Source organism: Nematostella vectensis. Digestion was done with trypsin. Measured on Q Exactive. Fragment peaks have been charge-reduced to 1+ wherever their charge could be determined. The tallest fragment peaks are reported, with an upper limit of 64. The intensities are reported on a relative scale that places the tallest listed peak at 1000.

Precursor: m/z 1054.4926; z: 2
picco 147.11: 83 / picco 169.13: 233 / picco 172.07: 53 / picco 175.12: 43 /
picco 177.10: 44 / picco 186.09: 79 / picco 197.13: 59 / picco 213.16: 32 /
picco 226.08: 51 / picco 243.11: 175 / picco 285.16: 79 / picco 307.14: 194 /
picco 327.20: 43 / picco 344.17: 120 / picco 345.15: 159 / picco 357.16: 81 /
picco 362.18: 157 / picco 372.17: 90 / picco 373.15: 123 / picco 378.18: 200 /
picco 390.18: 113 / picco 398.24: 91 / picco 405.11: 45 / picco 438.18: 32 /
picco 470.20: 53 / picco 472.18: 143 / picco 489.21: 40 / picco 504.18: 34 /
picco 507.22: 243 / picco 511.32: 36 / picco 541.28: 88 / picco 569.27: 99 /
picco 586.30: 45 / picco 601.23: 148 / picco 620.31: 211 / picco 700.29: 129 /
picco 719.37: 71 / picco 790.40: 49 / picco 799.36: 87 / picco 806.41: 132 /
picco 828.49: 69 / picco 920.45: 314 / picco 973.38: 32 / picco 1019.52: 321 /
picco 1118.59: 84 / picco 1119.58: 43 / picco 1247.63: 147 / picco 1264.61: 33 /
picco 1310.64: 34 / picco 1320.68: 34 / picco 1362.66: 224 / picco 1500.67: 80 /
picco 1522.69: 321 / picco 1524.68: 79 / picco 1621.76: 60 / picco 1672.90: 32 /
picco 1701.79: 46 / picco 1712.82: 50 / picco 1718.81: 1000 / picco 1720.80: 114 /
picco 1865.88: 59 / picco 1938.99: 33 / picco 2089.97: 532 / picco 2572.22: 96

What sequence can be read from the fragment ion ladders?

A precursor at m/z 1054.4926 with charge 2+ means a neutral mass of 2106.971 Da.

y series | from C-terminus | start H2O + H+ (19.018):
y1 147.11: +128.09 = K
y2 307.14: +160.03 = C(+57.02)
y3 378.18: +71.04 = A
y4 507.22: +129.04 = E
y5 620.31: +113.09 = L/I
y6 719.37: +99.06 = V
y7 806.41: +87.04 = S
y8 920.45: +114.04 = N
y9 1019.52: +99.07 = V
y10 1118.59: +99.07 = V
y11 1247.63: +129.04 = E
y12 1362.66: +115.03 = D
y13 1522.69: +160.03 = C(+57.02)
y14 1621.76: +99.07 = V
y15 1718.81: +97.05 = P
y16 1865.88: +147.07 = F
How far from the last y ion to MH+? 242.10 = a gap that fits N + Q (order open)

b ladder as read from the N-terminus, with a proton (1.007) as the base:
b2 186.09: +185.08 = a gap that fits A + N, or G + Q (order open)
b3 243.11: +57.02 = G
b4 390.18: +147.07 = F
b6 586.30: +196.12 = a gap that fits P + V (order open)

What the steps support is (185.08 Da)GFPVC[+57.0215]DEVVNSVLEAC[+57.0215]K; they leave the rest open. Each L may be isoleucine.

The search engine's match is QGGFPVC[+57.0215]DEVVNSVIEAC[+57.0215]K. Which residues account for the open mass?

185.08 = QG (calculated 185.080)
The peptide's calculated mass is 2106.971 Da.

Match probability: 99%
Assigned peaks:
y1: 147.11
PV-28 internal: 169.13
b2: 186.09
PV internal: 197.13
VI internal: 213.16
b3-17: 226.08
b3: 243.11
y2: 307.14
PVC[+57.0215] internal: 357.16
a4: 362.18
b4-18: 372.17
b4-17: 373.15
y3: 378.18
b4: 390.18
C[+57.0215]DE internal: 405.11
b5-17: 470.20
PVC[+57.0215]D internal: 472.18
y4-18: 489.21
VC[+57.0215]DE internal: 504.18
y4: 507.22
b6-17: 569.27
b6: 586.30
PVC[+57.0215]DE internal: 601.23
y5: 620.31
PVC[+57.0215]DEV internal: 700.29
y6: 719.37
y7: 806.41
y8: 920.45
b9-17: 973.38
y9: 1019.52
y10: 1118.59
y11: 1247.63
y12: 1362.66
y13: 1522.69
y14: 1621.76
y15-17: 1701.79
y15: 1718.81
y16: 1865.88